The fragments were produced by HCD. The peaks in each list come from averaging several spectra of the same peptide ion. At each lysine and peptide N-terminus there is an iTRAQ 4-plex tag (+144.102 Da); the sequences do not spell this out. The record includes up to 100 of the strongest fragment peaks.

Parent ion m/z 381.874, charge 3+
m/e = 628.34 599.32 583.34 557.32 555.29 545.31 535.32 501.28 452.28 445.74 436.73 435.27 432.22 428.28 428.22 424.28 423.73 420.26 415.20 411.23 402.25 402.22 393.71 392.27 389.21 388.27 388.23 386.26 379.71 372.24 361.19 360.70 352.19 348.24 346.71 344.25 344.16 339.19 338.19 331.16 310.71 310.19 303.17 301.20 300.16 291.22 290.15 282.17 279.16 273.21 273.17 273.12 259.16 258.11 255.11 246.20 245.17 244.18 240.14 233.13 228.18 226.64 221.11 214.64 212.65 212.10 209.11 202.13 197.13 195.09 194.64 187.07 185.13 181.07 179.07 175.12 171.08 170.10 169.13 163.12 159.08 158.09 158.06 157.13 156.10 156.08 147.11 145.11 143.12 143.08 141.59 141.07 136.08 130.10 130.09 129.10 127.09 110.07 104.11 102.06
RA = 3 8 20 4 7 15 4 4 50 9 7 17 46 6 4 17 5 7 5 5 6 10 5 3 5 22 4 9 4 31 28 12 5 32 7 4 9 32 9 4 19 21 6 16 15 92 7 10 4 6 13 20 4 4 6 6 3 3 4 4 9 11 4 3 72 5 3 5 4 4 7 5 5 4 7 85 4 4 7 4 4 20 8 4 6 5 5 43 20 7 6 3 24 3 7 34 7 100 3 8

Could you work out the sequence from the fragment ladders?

For the precursor at m/z 381.874 in charge state 3+, the neutral mass is 1142.600 Da.

Series: y; read from: C-terminus; start: water plus a proton (19.018):
y1 175.12: +156.10 = R
y2 290.15: +115.03 = D
y3 361.19: +71.04 = A
y4 432.22: +71.03 = A
y5 545.31: +113.09 = L/I
End of the y ladder to MH+: 598.30 = an unresolved gap

b series | from N-terminus | start H+ (1.007):
b1 282.17: +281.16 = H with the terminal +144.10
b2 339.19: +57.02 = G
b3 452.28: +113.09 = L/I
b4 599.32: +147.04 = M(+15.99)

With a calculated mass of 1142.599 Da, HGIM(+15.99)IAADR is the matched peptide. Caveat: nothing in these steps tells L from I.

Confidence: 99%
Fragment annotation: 110.07 = Imm-H, 141.59 = b1++, 145.11 = whole tag, 158.09 = y1-NH3, 170.10 = b2++, 175.12 = y1, 226.64 = b3++, 258.11 = int(AAD), 273.12 = y2-NH3, 282.17 = b1, 290.15 = y2, 300.16 = b4++, 339.19 = b2, 344.16 = y3-NH3, 361.19 = y3, 415.20 = y4-NH3, 424.28 = a3, 432.22 = y4, 452.28 = b3, 535.32 = b4-CH4SO, 545.31 = y5, 599.32 = b4, 628.34 = y6-CH4SO